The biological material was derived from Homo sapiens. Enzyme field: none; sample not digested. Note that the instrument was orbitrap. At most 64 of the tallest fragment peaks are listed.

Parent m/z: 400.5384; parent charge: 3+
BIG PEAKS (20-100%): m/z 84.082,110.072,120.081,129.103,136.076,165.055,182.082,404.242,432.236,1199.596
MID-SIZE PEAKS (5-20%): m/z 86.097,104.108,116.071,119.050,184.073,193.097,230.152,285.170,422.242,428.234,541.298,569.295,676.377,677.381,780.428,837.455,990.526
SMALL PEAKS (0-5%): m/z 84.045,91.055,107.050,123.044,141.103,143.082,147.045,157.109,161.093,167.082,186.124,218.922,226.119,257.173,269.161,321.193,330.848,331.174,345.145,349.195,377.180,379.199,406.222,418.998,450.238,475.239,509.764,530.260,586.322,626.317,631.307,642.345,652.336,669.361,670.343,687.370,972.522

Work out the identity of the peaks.
mz,ion
84.082,Imm-K-NH3
110.072,Imm-H
120.081,Imm-F
136.076,Imm-Y
182.082,y(1)+
186.124,internal KG
230.152,internal TK
257.173,a(3)+
285.170,b(3)+
345.145,y(2)+
404.242,a(4)+
428.234,b(8)++
432.236,b(4)+
450.238,internal TKGY
509.764,b(9)++
530.260,y(4)+
541.298,a(5)+
569.295,b(5)+
631.307,y(5)+
642.345,a(6)+
652.336,b(6)-H2O+
670.343,b(6)+
780.428,b(7)-H2O+
837.455,b(8)-H2O+
1199.596,precursor+

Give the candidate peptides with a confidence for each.
- RGAFHTKGYY | 0.99

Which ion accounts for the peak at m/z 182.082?
Peak m/z 182.082 -> y(1)+: the last residue (Y), charge 1+.